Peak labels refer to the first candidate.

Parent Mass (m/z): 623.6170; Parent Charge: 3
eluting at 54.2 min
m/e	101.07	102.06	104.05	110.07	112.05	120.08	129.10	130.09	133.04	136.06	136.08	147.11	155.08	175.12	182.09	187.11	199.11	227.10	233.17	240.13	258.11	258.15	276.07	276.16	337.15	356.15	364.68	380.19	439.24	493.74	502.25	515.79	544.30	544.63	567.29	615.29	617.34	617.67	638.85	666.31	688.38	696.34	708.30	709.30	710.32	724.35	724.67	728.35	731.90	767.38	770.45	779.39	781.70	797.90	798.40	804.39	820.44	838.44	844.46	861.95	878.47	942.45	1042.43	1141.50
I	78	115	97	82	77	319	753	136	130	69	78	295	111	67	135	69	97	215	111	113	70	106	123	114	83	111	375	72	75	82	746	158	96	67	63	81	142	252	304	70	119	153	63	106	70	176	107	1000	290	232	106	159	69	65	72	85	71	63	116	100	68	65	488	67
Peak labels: 147.11: y1, 276.16: y2, 502.25: y4, 728.35: y6, 364.68: y6²⁺, 942.45: y8, 439.24: b3, 567.29: b4, 696.34: b5, 767.38: b6, 1042.43: b8, 1141.50: b9, 129.10: y1-H2O, 130.09: y1-NH3, 258.15: y2-H2O, 199.11: int PE-CO, 227.10: int PE, 258.11: int QE, 276.07: int C(+57.02)D, 356.15: int EPE, 101.07: Imm-Q, 102.06: Imm-E, 120.08: Imm-F, 133.04: Imm-C(cam), 136.08: Imm-Y
Interpretation: KYFQEAC(+57.02)DVPEPEEK
Certainty: high, 99%
Molecular formula: C82H121N19O29S
Theoretical neutral mass: 1867.8298 Da
Share of listed intensity explained: 59%
Backbone bonds with an ion: 10 of 14
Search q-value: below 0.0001
Protein: Ras GTPase-activating-like protein IQGAP2 (Iqgap2, Q3UQ44)
Residues the ladder does not order: K1-F3, P10-E11, P12-E13

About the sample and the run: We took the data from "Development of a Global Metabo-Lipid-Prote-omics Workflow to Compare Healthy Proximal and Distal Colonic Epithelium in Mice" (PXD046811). The biological material was derived from Mus musculus. Sample conditions: genotype: wild type; health: healthy. Peptides were generated by digestion with trypsin. Instrument: Q Exactive HF-X, HCD.